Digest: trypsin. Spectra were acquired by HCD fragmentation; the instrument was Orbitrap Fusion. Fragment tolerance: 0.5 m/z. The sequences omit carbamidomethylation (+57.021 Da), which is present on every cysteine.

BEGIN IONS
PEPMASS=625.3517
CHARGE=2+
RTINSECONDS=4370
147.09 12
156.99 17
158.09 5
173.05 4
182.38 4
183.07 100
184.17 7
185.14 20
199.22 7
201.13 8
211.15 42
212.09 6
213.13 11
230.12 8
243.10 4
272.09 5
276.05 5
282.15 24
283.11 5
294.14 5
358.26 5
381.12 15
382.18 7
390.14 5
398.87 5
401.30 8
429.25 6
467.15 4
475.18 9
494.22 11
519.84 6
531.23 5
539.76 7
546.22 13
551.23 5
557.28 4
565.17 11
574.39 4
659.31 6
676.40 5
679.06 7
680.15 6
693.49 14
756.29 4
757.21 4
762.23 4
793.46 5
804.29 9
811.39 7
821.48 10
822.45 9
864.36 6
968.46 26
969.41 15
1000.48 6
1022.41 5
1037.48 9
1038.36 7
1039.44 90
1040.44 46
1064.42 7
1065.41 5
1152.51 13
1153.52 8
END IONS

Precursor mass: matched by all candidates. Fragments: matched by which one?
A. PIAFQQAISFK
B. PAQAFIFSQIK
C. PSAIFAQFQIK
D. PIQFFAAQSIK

A: PIAFQQAISFK. The b and y ion matches total 16 for A, 3 for B, 4 for C and 7 for D.

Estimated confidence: 99%
Explained peaks: y1 at 147.09, a2 at 183.07, b2 at 211.15, y2-H2O at 276.05, b3 at 282.15, y2 at 294.14, y3 at 381.12, a4 at 401.30, b4 at 429.25, y4 at 494.22, b5 at 557.28, y5 at 565.17, y6-NH3 at 676.40, y6 at 693.49, b7 at 756.29, y7-NH3 at 804.29, y7 at 821.48, y8 at 968.46, y8 iso1 at 969.41, y9-NH3 at 1022.41, y9 at 1039.44, y9 iso1 at 1040.44, y10 at 1152.51, y10 iso1 at 1153.52